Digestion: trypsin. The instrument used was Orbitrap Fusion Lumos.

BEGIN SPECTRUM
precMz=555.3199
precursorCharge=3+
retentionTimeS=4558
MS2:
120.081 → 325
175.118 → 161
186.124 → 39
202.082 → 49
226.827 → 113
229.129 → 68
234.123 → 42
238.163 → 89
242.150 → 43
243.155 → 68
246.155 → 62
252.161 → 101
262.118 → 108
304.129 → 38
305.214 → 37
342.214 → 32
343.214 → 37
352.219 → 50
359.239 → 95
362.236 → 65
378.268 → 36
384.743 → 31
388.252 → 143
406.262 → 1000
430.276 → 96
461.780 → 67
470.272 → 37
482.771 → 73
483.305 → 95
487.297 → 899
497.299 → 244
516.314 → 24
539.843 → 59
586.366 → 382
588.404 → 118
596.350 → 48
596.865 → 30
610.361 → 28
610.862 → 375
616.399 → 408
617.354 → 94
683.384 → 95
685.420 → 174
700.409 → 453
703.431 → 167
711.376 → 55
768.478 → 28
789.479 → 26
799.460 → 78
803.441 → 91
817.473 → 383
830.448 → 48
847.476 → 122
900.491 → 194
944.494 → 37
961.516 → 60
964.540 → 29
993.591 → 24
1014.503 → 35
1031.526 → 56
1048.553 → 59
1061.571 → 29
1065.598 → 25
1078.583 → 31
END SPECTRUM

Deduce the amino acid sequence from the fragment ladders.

The neutral mass of the precursor (m/z 555.3199, 3+) is 1662.938 Da.

y ions read from the C-terminal end; the starting point is water plus a proton (19.018):
y1 175.118: +156.100 = R
y2 246.155: +71.037 = A
y3 359.239: +113.084 = L/I
y4 430.276: +71.037 = A
y5 487.297: +57.021 = G
y6 586.366: +99.069 = V
y7 700.409: +114.043 = N
y8 847.476: +147.067 = F
y9 961.516: +114.040 = N
y10 1048.553: +87.037 = S
MH+ - last y ion: 615.39 = residues not identified by this step

b series from the N-terminal end, starting value H+ (1.007):
b1 406.262: +405.255 = T with the terminal +304.21
b3 616.399: +210.137 = a gap, perhaps L/I + P
b4 703.431: +87.032 = S
b5 817.473: +114.042 = N
b6 964.540: +147.067 = F
b7 1078.583: +114.043 = N

Combined: [TMTpro]-T[gap 210.137]SNFNVGALAR. These steps give only the mass of each gap. L stands for leucine or isoleucine, which have the same mass.

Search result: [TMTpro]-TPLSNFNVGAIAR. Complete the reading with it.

The gap of 210.137 is PL, calculated 210.137.
The whole peptide comes to 1662.938 Da, against 1662.938 measured.

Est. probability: 99%
Marked peaks:
b1	406.262
y5	487.297
y7	700.409
b3	616.399
b5	817.473
y6	586.366
imm F	120.081
b4-H2O	685.420
b4	703.431
y1	175.118
y8	847.476
a3	588.404
internal-NF	262.118
y4	430.276
y3	359.239
y7-NH3	683.384
b5-H2O	799.460
y2-NH3	229.129
y2	246.155
y9	961.516
y10	1048.553
y10-NH3	1031.526
internal-SN	202.082
y8-NH3	830.448
internal-GAI	242.150
internal-NF-CO	234.123
y5-NH3	470.272
y9-NH3	944.494
cleaved tag	305.214
a1	378.268
y3-NH3	342.214
b7	1078.583
b6	964.540
a5	789.479
Likely co-fragmented peptide: [TMTpro]-RGHIPGALNVPWTELVR (4+, m/z 555.57): y4 516.314, b4 768.478, y6 803.441, y7 900.491, b7 993.591